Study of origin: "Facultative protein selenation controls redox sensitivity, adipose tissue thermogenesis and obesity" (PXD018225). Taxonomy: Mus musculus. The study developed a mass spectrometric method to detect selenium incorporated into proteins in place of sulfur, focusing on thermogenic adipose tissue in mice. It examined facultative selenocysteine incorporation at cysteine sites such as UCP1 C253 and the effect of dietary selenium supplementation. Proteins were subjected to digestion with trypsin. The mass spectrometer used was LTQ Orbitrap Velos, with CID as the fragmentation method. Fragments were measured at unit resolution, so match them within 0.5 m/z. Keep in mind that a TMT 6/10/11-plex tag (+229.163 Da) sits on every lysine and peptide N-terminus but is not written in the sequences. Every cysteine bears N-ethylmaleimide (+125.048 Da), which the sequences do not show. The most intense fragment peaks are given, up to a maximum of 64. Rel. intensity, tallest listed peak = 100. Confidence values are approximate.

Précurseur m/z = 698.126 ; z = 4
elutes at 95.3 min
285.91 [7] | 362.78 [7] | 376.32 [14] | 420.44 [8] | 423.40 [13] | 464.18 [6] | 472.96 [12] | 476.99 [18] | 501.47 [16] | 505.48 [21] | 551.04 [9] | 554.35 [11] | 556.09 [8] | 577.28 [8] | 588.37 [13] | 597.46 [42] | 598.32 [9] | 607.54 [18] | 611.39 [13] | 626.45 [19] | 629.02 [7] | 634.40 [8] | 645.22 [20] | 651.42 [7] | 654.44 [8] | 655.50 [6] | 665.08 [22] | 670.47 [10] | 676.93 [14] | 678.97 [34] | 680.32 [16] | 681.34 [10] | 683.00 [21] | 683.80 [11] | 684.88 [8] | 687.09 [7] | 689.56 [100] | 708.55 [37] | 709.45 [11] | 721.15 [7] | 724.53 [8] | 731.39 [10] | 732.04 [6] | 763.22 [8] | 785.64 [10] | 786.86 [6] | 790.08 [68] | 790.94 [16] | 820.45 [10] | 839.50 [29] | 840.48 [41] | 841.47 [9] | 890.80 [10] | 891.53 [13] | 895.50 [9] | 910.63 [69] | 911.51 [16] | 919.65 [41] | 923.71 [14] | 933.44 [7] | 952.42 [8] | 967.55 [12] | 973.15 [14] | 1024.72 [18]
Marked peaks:
| m/z | ion |
|---|---|
| 376.32 | y1 +K |
| 285.91 | y3 2+ +HG |
| 423.40 | y5 2+ +FQ |
| 472.96 | y6 2+ +V |
| 501.47 | y7 2+ +G |
| 551.04 | y8 2+ +V |
| 665.08 | y9 2+ +C |
| 708.55 | y10 2+ +S |
| 790.08 | y11 2+ +Y |
| 840.48 | y12 2+ +T |
| 919.65 | y14 2+ +GT |
| 689.56 | y16 3+ +DL |
| 554.35 | b4 |
| 611.39 | b5 +G |
| 724.53 | b6 +I |
| 839.50 | b7 +D |
| 952.42 | b8 +L |
| 731.39 | b13 2+ |
| 923.71 | b16 2+ +CVG |
| 973.15 | b17 2+ +V |
| 680.32 | y4-H2O |
| 910.63 | y14-H2O 2+ |
| 597.46 | b11-H2O 2+ |
| 678.97 | b12-H2O 2+ |
Proposed peptides:
#1 GPAVGIDLGTTYSCVGVFQHGK [0.99]
Modifications: only the fixed ones
Formula: C120[13C]8H199N29[15N]2O36S
Theoretical neutral mass: 2788.4624 Da
Intensity explained: 60%
Bonds covered: 15 of 21
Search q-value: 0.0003
Protein match: Heat shock cognate 71 kDa protein (Hspa8, P63017)
Protein's organism: Mus musculus
Neutral mass: 2788.475 Da